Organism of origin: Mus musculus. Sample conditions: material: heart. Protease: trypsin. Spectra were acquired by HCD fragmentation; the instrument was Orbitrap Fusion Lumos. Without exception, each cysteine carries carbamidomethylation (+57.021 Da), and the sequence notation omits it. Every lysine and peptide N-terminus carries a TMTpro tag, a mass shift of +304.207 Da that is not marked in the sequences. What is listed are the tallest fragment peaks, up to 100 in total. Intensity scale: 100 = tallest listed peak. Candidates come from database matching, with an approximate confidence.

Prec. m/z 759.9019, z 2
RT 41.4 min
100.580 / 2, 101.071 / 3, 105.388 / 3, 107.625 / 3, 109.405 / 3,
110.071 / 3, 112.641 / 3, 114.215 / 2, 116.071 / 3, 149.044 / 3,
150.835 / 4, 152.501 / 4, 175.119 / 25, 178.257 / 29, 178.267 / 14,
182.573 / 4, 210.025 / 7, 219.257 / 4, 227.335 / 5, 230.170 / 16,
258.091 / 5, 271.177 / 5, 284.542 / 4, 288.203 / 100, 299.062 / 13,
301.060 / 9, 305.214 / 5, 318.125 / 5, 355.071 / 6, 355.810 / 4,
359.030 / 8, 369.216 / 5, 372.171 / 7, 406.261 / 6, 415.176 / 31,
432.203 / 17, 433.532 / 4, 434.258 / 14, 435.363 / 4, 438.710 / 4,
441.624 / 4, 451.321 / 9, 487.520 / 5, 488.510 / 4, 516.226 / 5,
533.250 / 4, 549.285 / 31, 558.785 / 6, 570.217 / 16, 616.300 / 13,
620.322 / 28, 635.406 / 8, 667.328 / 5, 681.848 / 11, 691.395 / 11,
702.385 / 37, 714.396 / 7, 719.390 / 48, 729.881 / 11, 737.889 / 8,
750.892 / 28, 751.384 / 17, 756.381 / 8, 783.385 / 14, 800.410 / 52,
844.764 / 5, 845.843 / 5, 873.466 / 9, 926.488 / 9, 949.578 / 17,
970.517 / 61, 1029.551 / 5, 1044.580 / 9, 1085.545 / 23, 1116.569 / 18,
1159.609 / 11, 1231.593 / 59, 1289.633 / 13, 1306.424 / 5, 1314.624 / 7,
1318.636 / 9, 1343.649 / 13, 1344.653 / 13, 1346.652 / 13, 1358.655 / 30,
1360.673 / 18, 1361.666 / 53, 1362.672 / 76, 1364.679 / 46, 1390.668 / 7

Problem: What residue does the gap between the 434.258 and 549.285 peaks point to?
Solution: Gap: 115.027 | Match: aspartate (D) | Residue mass: 115.027

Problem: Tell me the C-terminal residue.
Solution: Arginine, written R.

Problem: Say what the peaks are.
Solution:
175.119	y1
305.214	tag ion
318.125	y2-17
369.216	internal-PGLT
406.261	a1
415.176	y3-17
432.203	y3
434.258	b1
516.226	y4-17
533.250	y4
549.285	b2
620.322	b3
691.395	a4
719.390	b4
750.892	prec-18^2
751.384	prec-17^2
783.385	y7-17
800.410	y7
873.466	b6
970.517	y9
1085.545	y10

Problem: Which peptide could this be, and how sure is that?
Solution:
#1 EDAVPGLTPCR [99%]

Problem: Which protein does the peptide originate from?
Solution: Cytochrome b-c1 complex subunit 1, mitochondrial (Uqcrc1, Q9CZ13), residues 259 to 269.

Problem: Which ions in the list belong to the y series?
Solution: y1, y3, y4, y7, y9 and y10.

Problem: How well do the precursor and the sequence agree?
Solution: Theoretical m/z 759.8989; mass error +3.9 ppm.

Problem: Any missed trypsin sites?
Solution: None.